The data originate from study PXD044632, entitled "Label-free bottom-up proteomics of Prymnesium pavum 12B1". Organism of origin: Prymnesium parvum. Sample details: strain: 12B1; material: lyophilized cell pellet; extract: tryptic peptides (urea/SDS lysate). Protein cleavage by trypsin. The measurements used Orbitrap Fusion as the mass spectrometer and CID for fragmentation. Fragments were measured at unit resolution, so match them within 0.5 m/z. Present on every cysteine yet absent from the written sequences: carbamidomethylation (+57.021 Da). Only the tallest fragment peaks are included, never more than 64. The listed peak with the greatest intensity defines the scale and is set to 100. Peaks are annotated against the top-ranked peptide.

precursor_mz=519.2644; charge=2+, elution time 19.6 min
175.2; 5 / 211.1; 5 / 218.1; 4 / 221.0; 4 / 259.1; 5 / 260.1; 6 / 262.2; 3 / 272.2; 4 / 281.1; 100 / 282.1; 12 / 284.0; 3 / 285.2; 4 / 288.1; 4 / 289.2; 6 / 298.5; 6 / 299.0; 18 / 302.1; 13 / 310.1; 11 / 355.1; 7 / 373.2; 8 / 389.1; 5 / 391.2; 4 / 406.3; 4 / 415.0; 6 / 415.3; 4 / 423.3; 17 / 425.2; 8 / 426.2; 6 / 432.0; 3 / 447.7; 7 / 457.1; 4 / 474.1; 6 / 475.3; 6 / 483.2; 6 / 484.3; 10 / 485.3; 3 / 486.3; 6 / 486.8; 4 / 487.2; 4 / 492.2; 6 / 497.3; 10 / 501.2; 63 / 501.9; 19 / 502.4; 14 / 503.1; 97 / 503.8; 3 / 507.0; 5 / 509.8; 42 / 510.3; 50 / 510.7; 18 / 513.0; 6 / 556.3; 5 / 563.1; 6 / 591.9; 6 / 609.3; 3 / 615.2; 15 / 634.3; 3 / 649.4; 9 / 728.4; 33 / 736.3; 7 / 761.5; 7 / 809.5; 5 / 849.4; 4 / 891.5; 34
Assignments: 211.1 [b2-NH3]; 310.1 [y2]; 406.3 [y3-NH3]; 423.3 [y3]; 486.3 [b4]; 510.3 [parent-H2O²⁺]; 615.2 [b5]; 728.4 [b6]; 891.5 [b7]
Peptide call: AREEELYK
Assignment confidence: 0.95
Mods: none; Elemental formula: C45H72N12O16; Calculated mass: 1036.5189 Da; Error: -4.5 ppm; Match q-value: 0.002; Protein: Uncharacterized protein (AB1Y20_001553, A0AB34KC04); Protein positions: 61-68